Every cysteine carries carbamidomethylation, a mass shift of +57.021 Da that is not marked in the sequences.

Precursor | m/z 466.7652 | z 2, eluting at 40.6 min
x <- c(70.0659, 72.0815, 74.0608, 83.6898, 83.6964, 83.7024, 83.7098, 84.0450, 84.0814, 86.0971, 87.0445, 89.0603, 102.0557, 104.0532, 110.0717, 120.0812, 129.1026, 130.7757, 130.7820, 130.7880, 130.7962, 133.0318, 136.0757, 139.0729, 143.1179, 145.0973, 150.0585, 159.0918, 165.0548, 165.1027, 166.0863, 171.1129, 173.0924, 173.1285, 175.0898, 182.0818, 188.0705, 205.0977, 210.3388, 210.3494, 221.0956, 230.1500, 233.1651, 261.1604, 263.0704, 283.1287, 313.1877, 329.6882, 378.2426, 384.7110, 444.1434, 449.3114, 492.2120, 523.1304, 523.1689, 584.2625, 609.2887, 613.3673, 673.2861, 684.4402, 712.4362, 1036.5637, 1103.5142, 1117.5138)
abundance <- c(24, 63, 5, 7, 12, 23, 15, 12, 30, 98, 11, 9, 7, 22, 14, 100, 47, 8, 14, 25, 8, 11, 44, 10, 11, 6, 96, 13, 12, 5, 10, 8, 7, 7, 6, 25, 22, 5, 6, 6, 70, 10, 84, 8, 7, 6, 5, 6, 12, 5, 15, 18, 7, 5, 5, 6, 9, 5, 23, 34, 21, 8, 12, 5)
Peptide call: KKADIGVAM
Conf.: probable, 90%
Chemical formula: C40H73N11O12S | Calculated monoisotopic mass: 931.5161 Da | Observed mass: 931.516 Da | Order not shown by the fragments: K1-G6
Fragment matches:
- 72.0815: immonium V
- 84.0814: immonium K-NH3
- 86.0971: immonium L/I
- 104.0532: immonium M
- 150.0585: y1
- 221.0956: y2
- 613.3673: b6
- 684.4402: a7
- 712.4362: b7

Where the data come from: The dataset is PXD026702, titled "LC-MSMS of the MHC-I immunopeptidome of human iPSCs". Sample origin: Homo sapiens. Conditions of this sample: strain: Fibro-iPSC; material: cells; treatment: interferon gamma; dose: 40 ng/mL; time: 72 hours; extract: MHC class I immunoprecipitation (W6/32). Protease treatment was omitted before the peptides were measured. Instrument | Q Exactive HF.